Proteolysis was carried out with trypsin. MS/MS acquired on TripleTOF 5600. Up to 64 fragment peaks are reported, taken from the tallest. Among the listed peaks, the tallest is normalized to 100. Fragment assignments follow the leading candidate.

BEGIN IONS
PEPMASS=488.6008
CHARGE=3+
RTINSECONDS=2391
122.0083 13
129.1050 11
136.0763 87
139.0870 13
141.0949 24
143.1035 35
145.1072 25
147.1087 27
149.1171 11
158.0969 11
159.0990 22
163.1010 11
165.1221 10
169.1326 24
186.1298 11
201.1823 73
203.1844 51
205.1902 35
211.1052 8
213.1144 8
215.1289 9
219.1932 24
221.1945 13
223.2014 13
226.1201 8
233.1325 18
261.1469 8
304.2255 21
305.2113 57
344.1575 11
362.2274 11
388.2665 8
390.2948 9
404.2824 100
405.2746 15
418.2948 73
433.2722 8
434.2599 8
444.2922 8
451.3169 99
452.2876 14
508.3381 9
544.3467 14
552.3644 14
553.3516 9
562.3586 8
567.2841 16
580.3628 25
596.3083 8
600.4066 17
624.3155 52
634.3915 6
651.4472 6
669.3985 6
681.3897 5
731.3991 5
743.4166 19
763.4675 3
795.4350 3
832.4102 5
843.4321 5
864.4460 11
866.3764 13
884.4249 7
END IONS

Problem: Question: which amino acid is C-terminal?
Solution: Residue: lysine (K).

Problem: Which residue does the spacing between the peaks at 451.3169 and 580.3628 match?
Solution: The two peaks differ by 129.0459; this matches glutamate (E), residue mass 129.0426.

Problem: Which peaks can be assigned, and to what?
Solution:
451.3169  y1 +K(+304.21)
580.3628  y2 +E
743.4166  y3 +Y
418.2948  b1 +(+304.21)-L
567.2841  b2 +C(+45.99)
624.3155  b3 +G
884.4249  b5 +PY
562.3586  y2-H2O
390.2948  a1
596.3083  a3
136.0763  immonium Y
305.2113  cleaved tag

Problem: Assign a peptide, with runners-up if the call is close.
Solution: (+304.21)-LC(+45.99)GPYEK(+304.21)
Posterior probability: 0.98